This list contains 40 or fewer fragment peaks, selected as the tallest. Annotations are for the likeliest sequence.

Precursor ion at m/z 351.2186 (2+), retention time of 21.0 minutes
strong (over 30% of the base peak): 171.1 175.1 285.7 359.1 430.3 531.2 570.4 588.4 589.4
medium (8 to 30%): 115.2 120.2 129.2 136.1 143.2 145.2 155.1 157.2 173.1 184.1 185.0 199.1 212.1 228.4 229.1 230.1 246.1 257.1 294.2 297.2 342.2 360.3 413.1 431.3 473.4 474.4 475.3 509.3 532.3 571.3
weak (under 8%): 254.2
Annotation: [(171.1, "b2"), (175.1, "y1"), (229.1, "y2-NH3"), (246.1, "y2"), (254.2, "b3-H2O"), (359.1, "y3"), (360.3, "y3 13C"), (430.3, "y4"), (431.3, "y4 13C"), (509.3, "b6-H2O"), (531.2, "y5"), (532.3, "y5 13C"), (588.4, "y6"), (589.4, "y6 13C")]
Candidates, best first:
1. LGTALAR [99%]
Mods: none | Elemental formula: C30H56N10O9 | Calculated monoisotopic mass: 700.4232 Da | Precursor mass error: -0.7 ppm | Share of listed intensity explained: 51% | Cleavages seen: 6 of 6 | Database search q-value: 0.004 | Observed mass: 700.423 Da

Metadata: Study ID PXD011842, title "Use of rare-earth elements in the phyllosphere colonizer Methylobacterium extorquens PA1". Organism: Methylorubrum extorquens PA1. Recorded for this sample: strain: PA1; material: bacterial cells. The proteins underwent trypsin digestion. Recorded with HCD fragmentation (instrument: Orbitrap Fusion). Fragments were measured at unit resolution, so match them within 0.5 m/z.